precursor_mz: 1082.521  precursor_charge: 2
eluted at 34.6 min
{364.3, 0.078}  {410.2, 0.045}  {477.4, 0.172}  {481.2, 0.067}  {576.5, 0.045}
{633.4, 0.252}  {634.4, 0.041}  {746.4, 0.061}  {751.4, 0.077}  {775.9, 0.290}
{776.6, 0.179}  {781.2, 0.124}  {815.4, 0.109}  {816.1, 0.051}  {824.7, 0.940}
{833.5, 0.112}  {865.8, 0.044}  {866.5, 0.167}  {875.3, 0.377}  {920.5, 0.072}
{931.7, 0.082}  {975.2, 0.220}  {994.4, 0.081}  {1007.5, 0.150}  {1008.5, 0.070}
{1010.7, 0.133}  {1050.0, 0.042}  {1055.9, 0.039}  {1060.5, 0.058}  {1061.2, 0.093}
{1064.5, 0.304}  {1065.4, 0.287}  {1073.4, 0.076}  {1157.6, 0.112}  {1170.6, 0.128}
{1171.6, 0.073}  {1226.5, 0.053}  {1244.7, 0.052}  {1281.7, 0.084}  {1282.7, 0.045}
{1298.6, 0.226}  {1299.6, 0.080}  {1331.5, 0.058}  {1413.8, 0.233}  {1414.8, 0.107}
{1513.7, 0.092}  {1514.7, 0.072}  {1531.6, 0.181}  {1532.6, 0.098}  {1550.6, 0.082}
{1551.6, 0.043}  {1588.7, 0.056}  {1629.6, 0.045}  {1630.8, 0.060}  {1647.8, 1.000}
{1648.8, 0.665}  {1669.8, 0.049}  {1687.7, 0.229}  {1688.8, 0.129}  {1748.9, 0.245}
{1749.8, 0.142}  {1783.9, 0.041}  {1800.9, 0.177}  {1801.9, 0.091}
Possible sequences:
* GSASITPHDQYSSSIGVLGC(+57.02)K (99%)
Theoretical neutral mass: 2163.0266 Da
Share of listed intensity explained: 85%
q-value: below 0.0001
Measured neutral mass: 2163.027 Da
Fragment matches:
{364.3, 0.078} [y_3]  {410.2, 0.045} [?]  {477.4, 0.172} [y_4]  {481.2, 0.067} [?]  {576.5, 0.045} [y_5]
{633.4, 0.252} [y_6]  {634.4, 0.041} [y_6 isotope]  {746.4, 0.061} [y_7]  {751.4, 0.077} [b_8]  {775.9, 0.290} [y_14++]
{776.6, 0.179} [?]  {781.2, 0.124} [?]  {815.4, 0.109} [y_8-H2O or y_15-H2O++]  {816.1, 0.051} [?]  {824.7, 0.940} [y_15++]
{833.5, 0.112} [y_8]  {865.8, 0.044} [?]  {866.5, 0.167} [b_9]  {875.3, 0.377} [y_16++]  {920.5, 0.072} [y_9]
{931.7, 0.082} [y_17++]  {975.2, 0.220} [y_18++]  {994.4, 0.081} [b_10]  {1007.5, 0.150} [y_10]  {1008.5, 0.070} [y_10 isotope]
{1010.7, 0.133} [y_19++]  {1050.0, 0.042} [?]  {1055.9, 0.039} [?]  {1060.5, 0.058} [?]  {1061.2, 0.093} [?]
{1064.5, 0.304} [?]  {1065.4, 0.287} [?]  {1073.4, 0.076} [parent-H2O++]  {1157.6, 0.112} [b_11]  {1170.6, 0.128} [y_11]
{1171.6, 0.073} [y_11 isotope]  {1226.5, 0.053} [b_12-H2O]  {1244.7, 0.052} [b_12]  {1281.7, 0.084} [y_12-NH3]  {1282.7, 0.045} [y_12-NH3 isotope]
{1298.6, 0.226} [y_12]  {1299.6, 0.080} [y_12 isotope]  {1331.5, 0.058} [b_13]  {1413.8, 0.233} [y_13]  {1414.8, 0.107} [y_13 isotope]
{1513.7, 0.092} [b_15-H2O]  {1514.7, 0.072} [?]  {1531.6, 0.181} [b_15]  {1532.6, 0.098} [b_15 isotope]  {1550.6, 0.082} [y_14]
{1551.6, 0.043} [y_14 isotope]  {1588.7, 0.056} [b_16]  {1629.6, 0.045} [y_15-H2O]  {1630.8, 0.060} [y_15-NH3]  {1647.8, 1.000} [y_15]
{1648.8, 0.665} [y_15 isotope]  {1669.8, 0.049} [b_17-H2O]  {1687.7, 0.229} [b_17]  {1688.8, 0.129} [b_17 isotope]  {1748.9, 0.245} [y_16]
{1749.8, 0.142} [y_16 isotope]  {1783.9, 0.041} [b_18-NH3]  {1800.9, 0.177} [b_18]  {1801.9, 0.091} [b_18 isotope]

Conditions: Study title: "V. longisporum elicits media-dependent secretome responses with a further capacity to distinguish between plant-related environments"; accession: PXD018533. Sampled organism(s): Verticillium longisporum. The sample: strain: Vl43; material: culture supernatant (exoproteome); medium: simulated xylem medium; time: 4 days in test medium after 4 days pre-culture. Protease: trypsin. Tandem mass spectra were obtained on LTQ Orbitrap Velos by means of CID fragmentation. Low-resolution MS/MS; allow 0.5 m/z on fragment masses.